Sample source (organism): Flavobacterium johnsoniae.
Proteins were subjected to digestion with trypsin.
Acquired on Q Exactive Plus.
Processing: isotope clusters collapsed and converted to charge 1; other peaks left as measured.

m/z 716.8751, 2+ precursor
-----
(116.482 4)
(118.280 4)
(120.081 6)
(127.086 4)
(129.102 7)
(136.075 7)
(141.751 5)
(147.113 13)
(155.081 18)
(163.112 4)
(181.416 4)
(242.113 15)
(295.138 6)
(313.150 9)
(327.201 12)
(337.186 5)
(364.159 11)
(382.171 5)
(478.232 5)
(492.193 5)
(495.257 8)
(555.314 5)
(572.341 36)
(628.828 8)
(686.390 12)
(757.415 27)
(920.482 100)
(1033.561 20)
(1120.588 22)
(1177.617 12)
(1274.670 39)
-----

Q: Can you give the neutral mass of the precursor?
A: 1431.736 Da, which is the difference m/z − 1.00728 multiplied by 2.

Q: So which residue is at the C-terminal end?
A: The residue is lysine (K).

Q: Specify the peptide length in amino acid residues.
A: Length: 14 residues.

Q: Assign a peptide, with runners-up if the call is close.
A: TGPGSIYANPNTLK [99%]

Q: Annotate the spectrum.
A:
| m/z | ion |
|---|---|
| 147.11 | y1 |
| 572.34 | y5 |
| 686.39 | y6 |
| 757.42 | y7 |
| 920.48 | y8 |
| 1033.56 | y9 |
| 1120.59 | y10 |
| 1177.62 | y11 |
| 1274.67 | y12 |
| 313.15 | b4 |
| 129.10 | y1-H2O |
| 555.31 | y5-NH3 |
| 628.83 | y12-H2O^2+ |
| 295.14 | b4-H2O |
| 382.17 | b5-H2O |
| 495.26 | b6-H2O |
| 127.09 | GP-CO internal |
| 155.08 | GP internal |
| 242.11 | PGS internal |
| 136.08 | Y immonium |